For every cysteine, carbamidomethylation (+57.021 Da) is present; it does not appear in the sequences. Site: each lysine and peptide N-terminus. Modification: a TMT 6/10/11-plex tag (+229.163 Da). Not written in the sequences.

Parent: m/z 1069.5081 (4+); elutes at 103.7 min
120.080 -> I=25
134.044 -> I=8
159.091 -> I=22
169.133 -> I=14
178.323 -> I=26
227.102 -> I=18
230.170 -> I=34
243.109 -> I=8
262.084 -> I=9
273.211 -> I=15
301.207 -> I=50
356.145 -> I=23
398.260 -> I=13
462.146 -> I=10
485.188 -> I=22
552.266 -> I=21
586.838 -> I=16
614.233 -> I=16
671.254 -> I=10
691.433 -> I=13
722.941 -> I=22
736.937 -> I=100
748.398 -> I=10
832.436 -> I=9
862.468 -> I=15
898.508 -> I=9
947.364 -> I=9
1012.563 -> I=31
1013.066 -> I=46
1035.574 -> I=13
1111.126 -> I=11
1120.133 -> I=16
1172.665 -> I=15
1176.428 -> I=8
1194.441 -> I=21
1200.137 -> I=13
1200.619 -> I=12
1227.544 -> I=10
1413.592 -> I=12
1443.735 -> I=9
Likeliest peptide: APPPVFYNKPPEIDITCWDADPVPEEEEGFEGGD
Confidence in the match: 60%
Peaks accounted for:
120.080 -> I=25 = immonium F
134.044 -> I=8 = y1
159.091 -> I=22 = immonium W
169.133 -> I=14 = unassigned
178.323 -> I=26 = unassigned
227.102 -> I=18 = int PE
230.170 -> I=34 = cleaved tag
243.109 -> I=8 = unassigned
262.084 -> I=9 = int TC
273.211 -> I=15 = a1
301.207 -> I=50 = b1
356.145 -> I=23 = int PEE
398.260 -> I=13 = b2
462.146 -> I=10 = int CWD
485.188 -> I=22 = int PEEE
552.266 -> I=21 = int PPEID
586.838 -> I=16 = unassigned
614.233 -> I=16 = int PEEEE
671.254 -> I=10 = int PEEEEG
691.433 -> I=13 = b5
722.941 -> I=22 = unassigned
736.937 -> I=100 = b9^2+
748.398 -> I=10 = unassigned
832.436 -> I=9 = unassigned
862.468 -> I=15 = unassigned
898.508 -> I=9 = b12^2+
947.364 -> I=9 = unassigned
1012.563 -> I=31 = b14^2+
1013.066 -> I=46 = b14^2+ iso1
1035.574 -> I=13 = unassigned
1111.126 -> I=11 = b16-NH3^2+
1120.133 -> I=16 = unassigned
1172.665 -> I=15 = unassigned
1176.428 -> I=8 = y11-H2O
1194.441 -> I=21 = y11
1200.137 -> I=13 = unassigned
1200.619 -> I=12 = unassigned
1227.544 -> I=10 = unassigned
1413.592 -> I=12 = unassigned
1443.735 -> I=9 = unassigned

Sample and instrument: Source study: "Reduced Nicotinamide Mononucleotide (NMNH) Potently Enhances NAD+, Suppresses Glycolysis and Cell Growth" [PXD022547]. Sample source (organism): Homo sapiens. Recorded for this sample: material: cultured cells. Digest: trypsin. Recorded with HCD fragmentation (instrument: Orbitrap Fusion Lumos).